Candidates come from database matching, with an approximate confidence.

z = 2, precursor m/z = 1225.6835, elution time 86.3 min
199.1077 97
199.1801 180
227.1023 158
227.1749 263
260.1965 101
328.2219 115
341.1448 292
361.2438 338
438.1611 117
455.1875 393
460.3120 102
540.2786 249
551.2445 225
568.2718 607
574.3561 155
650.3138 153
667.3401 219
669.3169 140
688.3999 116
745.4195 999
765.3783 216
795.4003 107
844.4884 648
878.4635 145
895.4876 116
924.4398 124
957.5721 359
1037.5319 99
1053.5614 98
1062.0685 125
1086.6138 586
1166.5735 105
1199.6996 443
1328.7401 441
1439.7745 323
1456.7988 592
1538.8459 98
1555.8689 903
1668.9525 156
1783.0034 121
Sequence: LLTPENNIVQEIEIVGNNVTLK
Match confidence: very strong
Modifications: none
Chemical formula: C108H184N28O36
Monoisotopic mass: 2449.3428 Da
Mass error: +3.9 ppm
Intensity explained: 88%
Bond coverage: 17 of 21
From protein: Uncharacterized protein (DPMN_194090, A0A9D3Y3I4)
Position in protein: 39-60
Species: Dreissena polymorpha
Order not shown by the fragments: P4-N6, L21-K22
Labelled peaks:
- int. TP, 199.11
- a2, 199.18
- int. PE, 227.10
- b2, 227.17
- y2, 260.20
- b3, 328.22
- int. PEN, 341.14
- y3, 361.24
- int. PENN, 455.19
- y4, 460.31
- int. PENNI, 568.27
- y5, 574.36
- int. PENNIV, 667.34
- y6, 688.40
- y7, 745.42
- b7-NH3, 765.38
- y8, 844.49
- b8-NH3, 878.46
- b8, 895.49
- y9, 957.57
- y19-NH3++, 1053.56
- y19++, 1062.07
- y10, 1086.61
- y11, 1199.70
- y12, 1328.74
- y13-NH3, 1439.77
- y13, 1456.80
- y14-NH3, 1538.85
- y14, 1555.87
- y15, 1668.95
- y16, 1783.00

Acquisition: Source organism: Dreissena polymorpha. Cleaved with trypsin. For these measurements the instrument was Q Exactive.